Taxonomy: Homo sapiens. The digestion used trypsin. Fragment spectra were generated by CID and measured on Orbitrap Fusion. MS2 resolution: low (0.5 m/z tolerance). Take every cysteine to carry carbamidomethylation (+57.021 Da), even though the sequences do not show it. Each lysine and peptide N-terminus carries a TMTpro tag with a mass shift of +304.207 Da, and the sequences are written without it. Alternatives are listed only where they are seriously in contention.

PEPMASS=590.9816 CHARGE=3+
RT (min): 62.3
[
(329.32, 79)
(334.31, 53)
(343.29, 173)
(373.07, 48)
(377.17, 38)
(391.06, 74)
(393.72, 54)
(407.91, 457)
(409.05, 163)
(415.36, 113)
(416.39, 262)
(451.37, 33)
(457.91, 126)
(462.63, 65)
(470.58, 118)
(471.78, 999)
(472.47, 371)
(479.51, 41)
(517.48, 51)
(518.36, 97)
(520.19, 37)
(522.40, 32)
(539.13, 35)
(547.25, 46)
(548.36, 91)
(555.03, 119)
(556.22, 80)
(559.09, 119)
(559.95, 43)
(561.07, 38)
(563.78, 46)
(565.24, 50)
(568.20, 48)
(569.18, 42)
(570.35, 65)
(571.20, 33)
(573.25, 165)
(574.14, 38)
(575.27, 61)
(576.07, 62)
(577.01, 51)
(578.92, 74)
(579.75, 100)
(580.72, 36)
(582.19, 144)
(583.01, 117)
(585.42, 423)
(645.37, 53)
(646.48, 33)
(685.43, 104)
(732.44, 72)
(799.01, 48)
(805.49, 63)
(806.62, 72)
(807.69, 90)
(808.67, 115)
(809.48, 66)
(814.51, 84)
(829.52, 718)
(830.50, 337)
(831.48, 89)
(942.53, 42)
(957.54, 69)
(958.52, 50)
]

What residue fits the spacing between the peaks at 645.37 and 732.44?
A residue mass of 87.03, that of serine (S), matches the observed gap of 87.07.

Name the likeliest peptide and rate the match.
VGSHEQPSGATLQR (confidence 0.99)

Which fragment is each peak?
416.39 y(3) +LQR; 517.48 y(4) +T; 645.37 y(6) +GA; 732.44 y(7) +S; 829.52 y(8) +P; 415.36 y(8)++; 957.54 y(9) +Q; 479.51 y(9)++; 548.36 b(3) +VGS; 685.43 b(4) +H; 343.29 b(4)++; 814.51 b(5) +E; 407.91 b(5)++; 942.53 b(6) +Q; 471.78 b(6)++; 799.01 b(13)++; 570.35 y(5)-H2O; 555.03 b(8)-H2O++; 585.42 prec-H2O+++; 830.50 y(8) isotope; 958.52 y(9) isotope

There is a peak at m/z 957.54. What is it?
m/z 957.54 is y(9): the last 9 residues (QPSGATLQR), charge 1+.

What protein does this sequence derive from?
Protein MTSS 2 (MTSS2, Q765P7), residues 381 to 394.

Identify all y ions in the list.
y3, y4, y6, y7, y8 and y9.

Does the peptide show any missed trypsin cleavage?
None were missed.